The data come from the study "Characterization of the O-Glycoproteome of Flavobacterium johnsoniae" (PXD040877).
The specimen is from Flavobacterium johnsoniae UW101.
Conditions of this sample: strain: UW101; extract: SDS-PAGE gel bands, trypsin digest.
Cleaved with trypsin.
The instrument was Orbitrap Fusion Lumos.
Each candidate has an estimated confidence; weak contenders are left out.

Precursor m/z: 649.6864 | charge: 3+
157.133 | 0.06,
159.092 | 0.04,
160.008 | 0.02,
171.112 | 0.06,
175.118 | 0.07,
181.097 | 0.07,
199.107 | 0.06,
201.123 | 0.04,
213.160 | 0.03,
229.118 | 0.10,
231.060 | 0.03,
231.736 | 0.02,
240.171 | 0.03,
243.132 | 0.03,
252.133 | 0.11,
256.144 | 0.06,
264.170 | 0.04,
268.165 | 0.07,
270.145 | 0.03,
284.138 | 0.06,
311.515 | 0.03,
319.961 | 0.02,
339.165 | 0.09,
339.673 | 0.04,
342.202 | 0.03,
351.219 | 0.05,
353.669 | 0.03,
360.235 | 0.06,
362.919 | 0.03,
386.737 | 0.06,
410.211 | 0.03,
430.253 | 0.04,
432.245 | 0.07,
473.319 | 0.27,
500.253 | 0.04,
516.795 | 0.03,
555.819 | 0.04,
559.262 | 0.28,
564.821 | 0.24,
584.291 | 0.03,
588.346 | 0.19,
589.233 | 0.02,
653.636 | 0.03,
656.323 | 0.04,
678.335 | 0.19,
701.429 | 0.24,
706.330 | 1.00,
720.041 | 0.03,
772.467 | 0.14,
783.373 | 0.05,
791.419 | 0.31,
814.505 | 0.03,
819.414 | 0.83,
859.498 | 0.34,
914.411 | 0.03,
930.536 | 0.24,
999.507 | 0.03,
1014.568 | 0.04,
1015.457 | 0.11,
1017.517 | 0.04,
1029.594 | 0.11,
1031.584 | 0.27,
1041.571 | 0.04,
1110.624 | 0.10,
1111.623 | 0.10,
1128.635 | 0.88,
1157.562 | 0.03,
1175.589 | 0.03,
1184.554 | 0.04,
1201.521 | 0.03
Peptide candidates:
- [+26.0157]-DRFNFIPTASALDIGKR - 85%
- none of these - 15%
Precursor error: -0.0 ppm
Matched intensity: 83%
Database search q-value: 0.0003
Protein: T9SS type A sorting domain-containing protein (Fjoh_3777, A5FDD4)
Protein's organism: Flavobacterium johnsoniae
Measured neutral mass: 1946.037 Da
Annotation: 706.330: b5, 1128.635: y11, 819.414: b6, 859.498: y8, 791.419: a6, 559.262: b4, 1031.584: y10, 473.319: y4, 701.429: y6, 930.536: y9, 564.821: y11(2+), 588.346: y5, 678.335: a5, 772.467: y7, 252.133: internal-PTA-H2O, 1111.623: y11-H2O iso1, 1110.624: y11-H2O, 229.118: internal-LD, 175.118: y1, 181.097: internal-PT-H2O, 171.112: internal-IG, 360.235: y3, 386.737: y7(2+), 199.107: internal-PT, 351.219: y6(2+), 430.253: y8(2+), 201.123: internal-LD-CO, 555.819: y11-H2O(2+), 500.253: b8-H2O(2+), 1017.517: b8, 342.202: internal-LDI, 999.507: b8-H2O, 1175.589: b10, 1157.562: b10-H2O, 353.669: b5(2+), 410.211: b6(2+), 270.145: internal-PTA